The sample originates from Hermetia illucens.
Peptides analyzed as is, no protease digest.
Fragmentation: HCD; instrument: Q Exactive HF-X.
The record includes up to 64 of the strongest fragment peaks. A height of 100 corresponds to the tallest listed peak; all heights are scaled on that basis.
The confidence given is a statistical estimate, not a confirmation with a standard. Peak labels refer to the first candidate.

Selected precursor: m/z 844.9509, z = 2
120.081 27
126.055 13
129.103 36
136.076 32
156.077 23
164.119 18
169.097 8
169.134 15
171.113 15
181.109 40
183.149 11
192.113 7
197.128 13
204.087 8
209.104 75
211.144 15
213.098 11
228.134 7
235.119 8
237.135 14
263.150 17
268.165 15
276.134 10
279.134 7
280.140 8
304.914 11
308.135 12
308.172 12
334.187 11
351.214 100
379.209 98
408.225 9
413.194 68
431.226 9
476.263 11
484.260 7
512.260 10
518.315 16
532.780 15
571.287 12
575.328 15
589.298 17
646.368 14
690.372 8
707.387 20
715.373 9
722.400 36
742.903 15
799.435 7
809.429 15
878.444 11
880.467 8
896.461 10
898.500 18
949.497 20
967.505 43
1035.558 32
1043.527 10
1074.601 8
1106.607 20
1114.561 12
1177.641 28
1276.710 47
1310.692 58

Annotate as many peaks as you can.
y2 = 276.134 | y3 = 413.194 | y4 = 512.260 | y6 = 722.400 | y8 = 880.467 | y9 = 1043.527 | y10 = 1114.561 | y12 = 1310.692 | b2 = 171.113 | b4 = 379.209 | b5 = 476.263 | b6 = 575.328 | b7 = 646.368 | b8 = 809.429 | b9 = 896.461 | b10 = 967.505 | b10(2+) = 484.260 | b11(2+) = 532.780 | b12 = 1177.641 | b13 = 1276.710 | b14(2+) = 707.387 | b15(2+) = 742.903 | y13-H2O(2+) = 715.373 | b9-H2O = 878.444 | b10-H2O = 949.497 | a4 = 351.214 | internal-AP = 169.097 | internal-PV-CO = 169.134 | internal-AH-CO = 181.109 | internal-PL-CO = 183.149 | internal-PV = 197.128 | internal-AH = 209.104 | internal-PL = 211.144 | internal-HP = 235.119 | internal-VH = 237.135 | internal-PVA = 268.165 | internal-AAH = 280.140 | internal-VHA = 308.172 | internal-HPV = 334.187 | internal-PVAY = 431.226 | internal-PVAYSA = 589.298 | imm Y = 136.076

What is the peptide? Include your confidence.
VAAHPVAYSAPLVHAW
Certainty: confident

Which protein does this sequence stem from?
Uncharacterized protein (HERILL_LOCUS5729, A0A7R8YRH1), residues 144 to 159.